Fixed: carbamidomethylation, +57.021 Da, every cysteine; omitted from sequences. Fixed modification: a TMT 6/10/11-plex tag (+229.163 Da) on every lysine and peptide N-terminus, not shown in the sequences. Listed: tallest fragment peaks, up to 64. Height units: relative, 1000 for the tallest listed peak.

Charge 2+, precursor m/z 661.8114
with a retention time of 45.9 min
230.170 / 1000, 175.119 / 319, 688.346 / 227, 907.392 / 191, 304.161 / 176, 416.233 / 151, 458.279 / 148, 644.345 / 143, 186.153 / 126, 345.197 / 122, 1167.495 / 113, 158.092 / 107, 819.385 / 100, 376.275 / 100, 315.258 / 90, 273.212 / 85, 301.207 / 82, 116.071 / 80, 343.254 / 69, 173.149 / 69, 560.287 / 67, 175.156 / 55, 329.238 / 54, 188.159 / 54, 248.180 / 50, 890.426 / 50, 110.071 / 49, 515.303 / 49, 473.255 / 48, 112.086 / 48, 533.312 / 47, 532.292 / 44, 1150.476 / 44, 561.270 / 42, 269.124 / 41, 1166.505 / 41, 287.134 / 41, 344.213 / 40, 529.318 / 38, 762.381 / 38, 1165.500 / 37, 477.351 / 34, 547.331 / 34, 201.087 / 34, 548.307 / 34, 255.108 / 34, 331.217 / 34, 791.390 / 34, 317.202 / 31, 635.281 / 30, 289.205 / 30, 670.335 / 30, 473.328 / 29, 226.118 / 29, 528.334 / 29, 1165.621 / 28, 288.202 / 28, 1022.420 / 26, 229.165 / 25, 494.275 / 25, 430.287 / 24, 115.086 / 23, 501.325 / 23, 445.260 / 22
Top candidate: ADGSQMAEER
Est. probability: 99%
Lower-ranked matches: nothing close
Precursor error: -4.0 ppm | Protein: N-alpha-acetyltransferase 35, NatC auxiliary subunit (NAA35, Q5VZE5) | Location: 540-549 | Taxon: Homo sapiens | Order taken from the database: none
Fragment matches:
230.170: cleaved tag
175.119: y1
688.346: b5
907.392: y8
304.161: y2
416.233: b2
158.092: y1-NH3
819.385: b6
273.212: a1
301.207: b1
560.287: b4
890.426: b7
473.255: b3
112.086: immonium R-NH3
532.292: a4
287.134: y2-NH3
791.390: a6
635.281: y5
670.335: b5-H2O
1022.420: y9
445.260: a3

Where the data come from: The sample was sourced from Homo sapiens. Conditions of this sample: strain: HuCCT1; material: biliary tract cancer cells; extract: whole proteome. Protein cleavage by trypsin. Spectrometer: Q Exactive.